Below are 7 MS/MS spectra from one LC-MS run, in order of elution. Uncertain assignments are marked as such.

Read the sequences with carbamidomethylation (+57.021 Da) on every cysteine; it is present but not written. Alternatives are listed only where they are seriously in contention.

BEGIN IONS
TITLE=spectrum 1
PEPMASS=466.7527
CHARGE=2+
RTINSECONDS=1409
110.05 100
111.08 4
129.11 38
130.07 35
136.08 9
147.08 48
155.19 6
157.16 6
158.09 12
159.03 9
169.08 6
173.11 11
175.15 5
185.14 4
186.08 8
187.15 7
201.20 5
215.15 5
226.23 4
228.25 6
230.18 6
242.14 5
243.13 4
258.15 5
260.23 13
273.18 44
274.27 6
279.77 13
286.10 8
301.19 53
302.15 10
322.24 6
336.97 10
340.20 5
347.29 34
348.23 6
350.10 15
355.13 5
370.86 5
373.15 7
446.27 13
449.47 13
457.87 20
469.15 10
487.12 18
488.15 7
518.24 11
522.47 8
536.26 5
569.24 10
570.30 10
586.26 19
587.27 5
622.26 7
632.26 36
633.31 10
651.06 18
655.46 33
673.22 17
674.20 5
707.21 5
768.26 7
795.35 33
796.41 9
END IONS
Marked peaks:
* 301.19 = b2
* 147.08 = y1
* 273.18 = a2
* 129.11 = y1-H2O
* 632.26 = y5
* 347.29 = y3
* 795.35 = y6
* 457.87 = p-H2O(2+)
* 586.26 = b4
* 487.12 = b3
* 673.22 = b5
* 260.23 = y2
* 446.27 = y4
* 633.31 = y5 13C
* 469.15 = b3-H2O
* 136.08 = Y immonium
* 796.41 = y6 13C
* 768.26 = b6-H2O
* 488.15 = b3 13C
* 674.20 = b5 13C
* 587.27 = b4 13C
* 242.14 = y2-H2O
Sequences that fit:
- HYWVSLK: 99%
Modified residues: none | Precursor mass error: -0.8 ppm | Protein: Rho guanine nucleotide exchange factor TIAM1 (TIAM1, Q13009)

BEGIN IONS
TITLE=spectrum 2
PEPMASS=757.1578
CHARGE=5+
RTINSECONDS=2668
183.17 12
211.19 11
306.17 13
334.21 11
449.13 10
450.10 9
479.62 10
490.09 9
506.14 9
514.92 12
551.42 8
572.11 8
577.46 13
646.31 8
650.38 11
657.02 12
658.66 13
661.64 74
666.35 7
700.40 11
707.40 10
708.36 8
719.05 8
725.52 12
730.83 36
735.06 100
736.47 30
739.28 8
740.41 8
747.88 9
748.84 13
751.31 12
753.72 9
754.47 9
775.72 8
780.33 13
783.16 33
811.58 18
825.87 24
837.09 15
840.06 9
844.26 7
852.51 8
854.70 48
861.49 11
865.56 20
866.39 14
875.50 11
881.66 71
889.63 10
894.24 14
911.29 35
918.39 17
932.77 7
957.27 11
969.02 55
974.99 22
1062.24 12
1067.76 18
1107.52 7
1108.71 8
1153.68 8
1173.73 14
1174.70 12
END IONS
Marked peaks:
* 783.16 = y20(3+)
* 1067.76 = y18(2+)
* 918.39 = b18(2+)
* 1173.73 = y20(2+)
* 577.46 = y9(2+)
* 306.17 = b3-H2O
* 183.17 = a2
* 700.40 = y11(2+)
* 211.19 = b2
* 753.72 = p-H2O(5+)
* 646.31 = y5
* 719.05 = b14(2+)
* 551.42 = b5
* 666.35 = b6
Sequences that fit:
- IPLNLDGPHPSPPTPDSVGQLHIMDYNETHHEHS: 90%
Modified residues: none | Precursor mass error: -1.7 ppm | Protein: Hamartin (TSC1, Q92574)

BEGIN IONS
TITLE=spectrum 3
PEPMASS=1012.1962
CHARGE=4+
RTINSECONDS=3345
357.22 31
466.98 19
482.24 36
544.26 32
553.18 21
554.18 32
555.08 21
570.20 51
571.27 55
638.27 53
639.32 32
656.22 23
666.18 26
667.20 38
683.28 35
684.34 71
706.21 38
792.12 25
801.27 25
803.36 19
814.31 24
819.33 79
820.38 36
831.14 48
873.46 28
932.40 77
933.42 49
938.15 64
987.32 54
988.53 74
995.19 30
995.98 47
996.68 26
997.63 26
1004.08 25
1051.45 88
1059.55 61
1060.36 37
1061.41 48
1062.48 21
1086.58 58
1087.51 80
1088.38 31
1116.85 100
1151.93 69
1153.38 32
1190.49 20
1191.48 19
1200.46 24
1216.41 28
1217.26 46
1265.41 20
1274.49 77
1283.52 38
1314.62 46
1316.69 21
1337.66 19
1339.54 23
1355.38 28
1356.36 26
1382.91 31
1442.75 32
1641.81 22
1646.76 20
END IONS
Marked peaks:
* 819.33 = b7
* 932.40 = b8
* 1151.93 = y19(2+)
* 1059.55 = y17(2+)
* 1086.58 = b18(2+)
* 933.42 = b8 13C
* 1061.41 = b9
* 1283.52 = b21(2+)
* 706.21 = b6
* 820.38 = b7 13C
* 544.26 = y4
* 1153.38 = y9
* 1382.91 = b23(2+)
* 995.19 = y16(2+)
* 1355.38 = y22(2+)
* 1216.41 = y20(2+)
* 801.27 = b7-H2O
* 792.12 = y13(2+)
* 1062.48 = b9 13C
* 1190.49 = b10
* 1265.41 = y10-NH3
* 1337.66 = b11
* 466.98 = b8(2+)
Sequences that fit:
- DRAEAYLIEEM[Oxidation]YDEAIQDYETAQEHNENDQQIR: 99%
Modified residues: oxidation on M11 | Precursor mass error: +0.0 ppm | Protein: DnaJ homolog subfamily C member 3 (DNAJC3, Q13217)

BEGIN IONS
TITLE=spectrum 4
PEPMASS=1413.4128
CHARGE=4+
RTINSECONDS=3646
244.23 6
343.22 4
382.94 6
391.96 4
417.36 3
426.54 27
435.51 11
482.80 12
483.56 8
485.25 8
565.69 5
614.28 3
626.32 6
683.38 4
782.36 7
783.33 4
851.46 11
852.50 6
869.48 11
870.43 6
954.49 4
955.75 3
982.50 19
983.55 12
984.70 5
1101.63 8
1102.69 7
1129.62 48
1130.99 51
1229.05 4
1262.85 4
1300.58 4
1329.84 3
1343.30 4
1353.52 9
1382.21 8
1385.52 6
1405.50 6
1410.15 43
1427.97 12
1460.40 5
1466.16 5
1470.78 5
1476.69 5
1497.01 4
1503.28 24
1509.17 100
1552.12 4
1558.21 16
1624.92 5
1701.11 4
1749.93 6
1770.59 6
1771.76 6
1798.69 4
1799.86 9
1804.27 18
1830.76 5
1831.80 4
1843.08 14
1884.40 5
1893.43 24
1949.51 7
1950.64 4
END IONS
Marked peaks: none
Sequences that fit: unknown

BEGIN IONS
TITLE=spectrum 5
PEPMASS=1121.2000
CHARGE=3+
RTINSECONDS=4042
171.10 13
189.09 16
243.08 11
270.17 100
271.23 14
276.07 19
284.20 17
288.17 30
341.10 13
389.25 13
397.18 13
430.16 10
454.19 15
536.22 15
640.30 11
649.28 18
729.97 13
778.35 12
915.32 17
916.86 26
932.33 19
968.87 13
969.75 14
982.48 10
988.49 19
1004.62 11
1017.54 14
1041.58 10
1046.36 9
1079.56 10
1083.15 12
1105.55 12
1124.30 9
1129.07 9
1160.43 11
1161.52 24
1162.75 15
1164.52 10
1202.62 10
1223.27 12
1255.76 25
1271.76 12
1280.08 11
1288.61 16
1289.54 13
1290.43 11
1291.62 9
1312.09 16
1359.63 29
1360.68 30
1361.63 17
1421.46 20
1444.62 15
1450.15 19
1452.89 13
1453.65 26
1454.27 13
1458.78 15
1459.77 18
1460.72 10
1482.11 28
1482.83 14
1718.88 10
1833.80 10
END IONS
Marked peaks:
* 270.17 = b3-H2O
* 1360.68 = y11 13C
* 288.17 = b3
* 1359.63 = y11
* 916.86 = y15(2+)
* 1161.52 = y19(2+)
* 276.07 = y2
* 649.28 = y5
* 915.32 = y7
* 189.09 = b2
* 1288.61 = y10
* 536.22 = y4
* 1458.78 = y12
* 1289.54 = y10 13C
* 1452.89 = y24(2+)
* 968.87 = y24(3+)
* 389.25 = y3
* 729.97 = y12(2+)
* 171.10 = b2-H2O
* 778.35 = y6
* 1160.43 = y9
* 1046.36 = y8
Sequences that fit:
- STVIGPGELWM[Oxidation]QVDDCVVAQNMHELFLEK: 99%
Modified residues: oxidation on M11 | Precursor mass error: -1.4 ppm | Protein: Insulin receptor substrate 4 (IRS4, O14654)

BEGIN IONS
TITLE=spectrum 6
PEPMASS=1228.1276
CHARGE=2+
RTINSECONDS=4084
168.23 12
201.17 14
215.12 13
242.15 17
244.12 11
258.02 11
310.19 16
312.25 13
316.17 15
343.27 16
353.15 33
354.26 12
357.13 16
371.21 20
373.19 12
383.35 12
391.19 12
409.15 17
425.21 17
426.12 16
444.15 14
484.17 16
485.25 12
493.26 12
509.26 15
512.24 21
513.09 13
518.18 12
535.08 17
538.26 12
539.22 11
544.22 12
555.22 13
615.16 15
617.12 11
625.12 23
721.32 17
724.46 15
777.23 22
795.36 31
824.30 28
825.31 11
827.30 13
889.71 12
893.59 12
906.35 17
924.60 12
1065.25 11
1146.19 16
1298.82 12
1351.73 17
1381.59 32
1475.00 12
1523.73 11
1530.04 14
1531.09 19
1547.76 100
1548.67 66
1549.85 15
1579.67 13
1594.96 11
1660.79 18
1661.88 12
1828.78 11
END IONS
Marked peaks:
* 1547.76 = y14
* 1548.67 = y14 13C
* 353.15 = b3-H2O
* 795.36 = b6
* 824.30 = y7
* 777.23 = b6-H2O
* 371.21 = b3
* 1660.79 = y15
* 906.35 = y8-NH3
* 1351.73 = y12
* 343.27 = a3
* 615.16 = b5-NH3
* 509.26 = y4
* 215.12 = a2
* 518.18 = b4
* 391.19 = y3-NH3
* 1661.88 = y15 13C
* 244.12 = y2-NH3
* 825.31 = y7 13C
Sequences that fit:
- ELQFNYIPVDAEIVSIDTFNK: 85%
- another sequence or form: 15%
Modified residues: none | Precursor mass error: +3.6 ppm | Protein: KICSTOR complex protein kaptin (KPTN, Q9Y664)

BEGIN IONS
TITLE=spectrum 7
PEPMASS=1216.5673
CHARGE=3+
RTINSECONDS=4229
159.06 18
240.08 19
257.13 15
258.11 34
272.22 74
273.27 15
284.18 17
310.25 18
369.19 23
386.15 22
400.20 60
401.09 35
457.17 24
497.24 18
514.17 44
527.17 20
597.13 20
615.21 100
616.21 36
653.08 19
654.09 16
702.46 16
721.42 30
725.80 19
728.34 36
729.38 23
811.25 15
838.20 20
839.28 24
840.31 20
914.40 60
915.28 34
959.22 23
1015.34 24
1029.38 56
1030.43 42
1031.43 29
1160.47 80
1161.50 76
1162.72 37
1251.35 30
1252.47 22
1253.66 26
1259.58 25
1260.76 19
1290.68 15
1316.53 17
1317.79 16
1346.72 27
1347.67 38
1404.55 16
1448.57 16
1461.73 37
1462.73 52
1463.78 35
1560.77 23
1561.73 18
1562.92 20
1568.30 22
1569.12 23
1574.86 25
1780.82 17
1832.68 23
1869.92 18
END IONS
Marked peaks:
* 615.21 = y5 or b6
* 1160.47 = y9
* 272.22 = y2
* 914.40 = y7
* 400.20 = y3
* 1029.38 = y8
* 514.17 = y4
* 1030.43 = y8 13C
* 1461.73 = y12
* 728.34 = y6
* 915.28 = y7 13C
* 1346.72 = y11
* 1574.86 = y13
* 1259.58 = y10
* 1560.77 = b14
* 597.13 = b6-H2O or y5-H2O
* 1260.76 = y10 13C
* 497.24 = y4-NH3
* 1561.73 = b14 13C
* 1316.53 = b12
* 811.25 = b8
Sequences that fit:
- GTPPDM[Oxidation]PVFTEQMIQQEQLDSVMDWLTNQPR: 95%
Modified residues: oxidation on M6 | Precursor mass error: +1.6 ppm | Protein: Isoform 2 of BOS complex subunit NCLN (NCLN, Q969V3-2)

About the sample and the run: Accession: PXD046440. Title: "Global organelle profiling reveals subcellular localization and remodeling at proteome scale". The study covers Homo sapiens and Human coronavirus OC43. Sample conditions: strain: HEK293; material: cells. The peptides come from proteins digested with trypsin. Setup: Orbitrap Fusion Lumos, HCD. The fragment scans are low resolution (about ±0.5 m/z).